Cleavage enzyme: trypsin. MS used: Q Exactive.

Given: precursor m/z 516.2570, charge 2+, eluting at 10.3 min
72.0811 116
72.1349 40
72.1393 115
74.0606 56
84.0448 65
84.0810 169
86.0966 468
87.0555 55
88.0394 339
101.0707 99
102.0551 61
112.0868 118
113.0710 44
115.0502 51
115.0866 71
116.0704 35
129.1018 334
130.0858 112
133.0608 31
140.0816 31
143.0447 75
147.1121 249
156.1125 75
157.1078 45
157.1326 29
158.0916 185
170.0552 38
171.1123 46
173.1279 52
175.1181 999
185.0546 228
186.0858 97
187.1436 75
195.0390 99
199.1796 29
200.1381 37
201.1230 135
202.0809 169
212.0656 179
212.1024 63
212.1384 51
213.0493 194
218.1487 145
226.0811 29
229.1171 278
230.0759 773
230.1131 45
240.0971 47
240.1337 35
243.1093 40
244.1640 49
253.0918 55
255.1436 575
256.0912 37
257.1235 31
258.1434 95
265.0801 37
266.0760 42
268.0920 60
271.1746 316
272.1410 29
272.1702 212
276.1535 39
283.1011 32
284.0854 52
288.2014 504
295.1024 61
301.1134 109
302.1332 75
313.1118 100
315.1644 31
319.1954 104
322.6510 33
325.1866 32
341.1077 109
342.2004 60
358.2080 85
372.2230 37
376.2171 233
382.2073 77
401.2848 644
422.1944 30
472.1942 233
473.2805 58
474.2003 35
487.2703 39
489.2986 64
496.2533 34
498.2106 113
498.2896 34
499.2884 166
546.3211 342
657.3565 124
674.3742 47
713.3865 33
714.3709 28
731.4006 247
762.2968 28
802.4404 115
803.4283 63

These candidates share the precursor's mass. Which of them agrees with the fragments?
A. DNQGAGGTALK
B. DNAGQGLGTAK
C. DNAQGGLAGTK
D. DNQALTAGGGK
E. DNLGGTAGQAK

Answer: B
Matched b and y ions: 6 for A, 11 for B, 8 for C, 4 for D and 4 for E.

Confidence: 99%
Explained peaks: 74.06 Imm-T; 84.04 Imm-Q-NH3; 84.08 Imm-K-NH3; 86.10 Imm-L/I; 87.06 Imm-N; 88.04 a1; 101.07 Imm-Q; 129.10 y1-H2O; 130.09 y1-NH3; 147.11 y1; 200.14 y2-H2O; 201.12 y2-NH3; 202.08 a2; 212.07 b2-H2O; 212.10 GTA-H2O internal; 213.05 b2-NH3; 218.15 y2; 230.08 b2; 230.11 GTA internal; 243.11 NAG internal; 257.12 AGQ internal; 283.10 b3-H2O; 284.09 b3-NH3; 301.11 b3; 319.20 y3; 341.11 b4-NH3; 358.21 y4-H2O; 376.22 y4; 489.30 y5; 546.32 y6; 657.36 y7-NH3; 674.37 y7; 713.39 y8-H2O; 714.37 y8-NH3; 731.40 y8; 802.44 y9